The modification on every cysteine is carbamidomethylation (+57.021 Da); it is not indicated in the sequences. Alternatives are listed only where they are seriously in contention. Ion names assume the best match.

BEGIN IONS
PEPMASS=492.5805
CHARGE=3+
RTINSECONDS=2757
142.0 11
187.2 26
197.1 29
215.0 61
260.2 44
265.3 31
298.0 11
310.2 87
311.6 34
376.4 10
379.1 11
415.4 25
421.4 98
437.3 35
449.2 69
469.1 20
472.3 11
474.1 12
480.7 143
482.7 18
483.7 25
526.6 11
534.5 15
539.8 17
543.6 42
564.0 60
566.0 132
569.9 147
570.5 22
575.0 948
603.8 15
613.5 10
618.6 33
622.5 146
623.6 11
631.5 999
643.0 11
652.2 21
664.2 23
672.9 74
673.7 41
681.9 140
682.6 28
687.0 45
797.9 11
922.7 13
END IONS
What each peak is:
- 437.3: y4
- 575.0: y12++
- 631.5: y13++
- 421.4: y13+++
- 681.9: y14++
- 215.0: b2
- 564.0: b12++
- 566.0: y12-H2O++
- 622.5: y13-H2O++
- 672.9: y14-H2O++
- 197.1: b2-H2O
- 310.2: b3-H2O
- 187.2: a2
Proposed peptides:
1) ITLPDGQGGTVSGHH (confidence 0.99)
Mods: none
Theoretical neutral mass: 1474.7165 Da
Intensity explained: 74%
Backbone bonds with an ion: 5 of 14
Source protein: FtsP/CotA-like multicopper oxidase with cupredoxin domain (GGE66_006309, A0A7W6YUV4)
Taxon: Rhizobium leguminosarum

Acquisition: Conditions of this sample: material: root nodule bacteroids. Proteins were cut into peptides with trypsin. The fragmentation method was CID, and the measurements were made on LTQ Orbitrap. Expect fragment mass errors of up to 0.5 m/z.